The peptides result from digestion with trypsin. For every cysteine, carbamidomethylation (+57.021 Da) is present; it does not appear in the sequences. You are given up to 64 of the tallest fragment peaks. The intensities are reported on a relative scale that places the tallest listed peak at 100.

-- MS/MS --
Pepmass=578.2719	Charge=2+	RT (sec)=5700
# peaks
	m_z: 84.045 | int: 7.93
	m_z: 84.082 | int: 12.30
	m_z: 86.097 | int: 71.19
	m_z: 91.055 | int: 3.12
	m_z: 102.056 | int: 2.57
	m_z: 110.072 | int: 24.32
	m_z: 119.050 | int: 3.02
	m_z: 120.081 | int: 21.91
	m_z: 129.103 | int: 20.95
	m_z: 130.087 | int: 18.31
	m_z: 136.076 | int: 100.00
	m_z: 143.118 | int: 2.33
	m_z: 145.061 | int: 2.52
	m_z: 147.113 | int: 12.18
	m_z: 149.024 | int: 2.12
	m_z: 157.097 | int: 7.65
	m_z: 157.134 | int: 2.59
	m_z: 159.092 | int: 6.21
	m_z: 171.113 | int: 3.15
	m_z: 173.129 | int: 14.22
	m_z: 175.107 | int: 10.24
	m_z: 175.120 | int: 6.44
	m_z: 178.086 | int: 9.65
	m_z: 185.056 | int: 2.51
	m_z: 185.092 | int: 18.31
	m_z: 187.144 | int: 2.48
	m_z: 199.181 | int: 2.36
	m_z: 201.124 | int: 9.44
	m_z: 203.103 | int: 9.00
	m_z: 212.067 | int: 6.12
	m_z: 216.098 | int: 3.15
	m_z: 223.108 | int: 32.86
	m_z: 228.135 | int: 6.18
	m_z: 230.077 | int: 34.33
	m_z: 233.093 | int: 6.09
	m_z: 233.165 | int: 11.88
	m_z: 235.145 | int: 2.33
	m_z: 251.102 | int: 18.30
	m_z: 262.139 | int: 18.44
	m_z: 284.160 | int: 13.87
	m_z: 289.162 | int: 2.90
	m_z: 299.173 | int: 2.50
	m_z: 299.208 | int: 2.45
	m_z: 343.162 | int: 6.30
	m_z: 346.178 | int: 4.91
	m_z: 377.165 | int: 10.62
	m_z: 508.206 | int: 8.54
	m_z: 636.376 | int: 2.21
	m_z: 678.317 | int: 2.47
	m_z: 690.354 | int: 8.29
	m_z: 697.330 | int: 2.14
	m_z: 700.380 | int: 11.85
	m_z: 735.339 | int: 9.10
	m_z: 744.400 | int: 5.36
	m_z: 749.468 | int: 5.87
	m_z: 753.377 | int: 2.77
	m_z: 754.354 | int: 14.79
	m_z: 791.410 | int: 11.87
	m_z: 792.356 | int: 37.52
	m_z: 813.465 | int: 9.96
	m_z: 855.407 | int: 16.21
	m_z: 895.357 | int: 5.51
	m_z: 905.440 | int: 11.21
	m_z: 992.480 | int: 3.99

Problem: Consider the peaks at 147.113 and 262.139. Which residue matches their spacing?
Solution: The gap comes to 115.026. The residue that fits is aspartate (D), residue mass 115.027.

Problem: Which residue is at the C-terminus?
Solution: Lysine (K).

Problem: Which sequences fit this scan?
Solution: YSLGGVAMDDK
Probability: 0.99

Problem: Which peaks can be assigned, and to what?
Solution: 84.082 -> immonium K-17 | 86.097 -> immonium L/I | 129.103 -> y(1)-18 | 130.087 -> y(1)-17 | 136.076 -> immonium Y | 143.118 -> LG-28 internal | 147.113 -> y(1) | 157.097 -> GV internal | 171.113 -> LG internal | 173.129 -> SL-28 internal | 201.124 -> SL internal | 223.108 -> a(2) | 228.135 -> LGG internal | 233.093 -> b(2)-18 | 251.102 -> b(2) | 262.139 -> y(2) | 346.178 -> b(3)-18 | 377.165 -> y(3) | 508.206 -> y(4) | 678.317 -> y(6) | 735.339 -> y(7) | 792.356 -> y(8) | 905.440 -> y(9) | 992.480 -> y(10)

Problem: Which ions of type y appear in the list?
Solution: y1, y2, y3, y4, y6, y7, y8, y9 and y10.

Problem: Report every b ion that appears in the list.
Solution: b2.